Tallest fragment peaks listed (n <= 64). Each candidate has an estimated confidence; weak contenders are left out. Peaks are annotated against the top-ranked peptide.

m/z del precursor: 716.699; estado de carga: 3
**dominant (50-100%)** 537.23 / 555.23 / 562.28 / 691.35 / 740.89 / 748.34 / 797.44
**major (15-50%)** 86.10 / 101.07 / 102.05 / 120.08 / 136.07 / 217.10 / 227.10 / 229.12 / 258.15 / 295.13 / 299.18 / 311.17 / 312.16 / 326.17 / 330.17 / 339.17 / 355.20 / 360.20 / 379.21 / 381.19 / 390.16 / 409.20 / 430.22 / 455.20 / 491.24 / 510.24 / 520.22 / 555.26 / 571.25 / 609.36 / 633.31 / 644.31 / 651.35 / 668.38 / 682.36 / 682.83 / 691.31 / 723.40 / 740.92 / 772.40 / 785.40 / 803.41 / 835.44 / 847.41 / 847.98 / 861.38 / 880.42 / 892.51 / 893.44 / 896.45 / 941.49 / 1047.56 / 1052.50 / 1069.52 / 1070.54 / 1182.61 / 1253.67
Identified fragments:
* 562.28 = y5
* 941.49 = y8 +HIE
* 1069.52 = y9 +Q
* 1182.61 = y10 +I
* 1253.67 = y11 +A
* 691.35 = y12++ +Q
* 740.89 = y13++ +V
* 797.44 = y14++ +I
* 339.17 = b3 +[-17.0265]-QNL
* 555.23 = b5 +DT
* 258.15 = y2-H2O
* 1052.50 = y9-NH3
* 682.36 = y12-H2O++
* 682.83 = y12-NH3++
* 896.45 = y16-H2O++
* 537.23 = b5-H2O
* 785.40 = b14-NH3++
* 311.17 = a3
* 379.21 = IQH internal
* 86.10 = imm(L/I)
* 101.07 = imm(Q)
* 102.05 = imm(E)
Candidates, best first:
1. [-17.0265]-QNLDTIVQAIQHIEGTQEK (confident, 99%)
Modifications: cyclisation to pyroglutamate on the N-terminus | Calculated monoisotopic mass: 2147.0859 Da | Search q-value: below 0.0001 | Taxon: Homo sapiens | Observed mass: 2147.075 Da | Residues the ladder does not order: Q1-L3, D4-T5, H12-E14, G15-K19

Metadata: The sample was obtained from Homo sapiens. Shotgun proteome profiling of a human induced pluripotent stem cell line using a long monolithic silica C18 column without prefractionation. Replicate injections were measured to build a protein database; no experimental comparison is designed. Experimental condition: material: induced pluripotent stem cells; strain: 32R1-P32. The proteins underwent trypsin digestion. Recorded on TripleTOF 5600.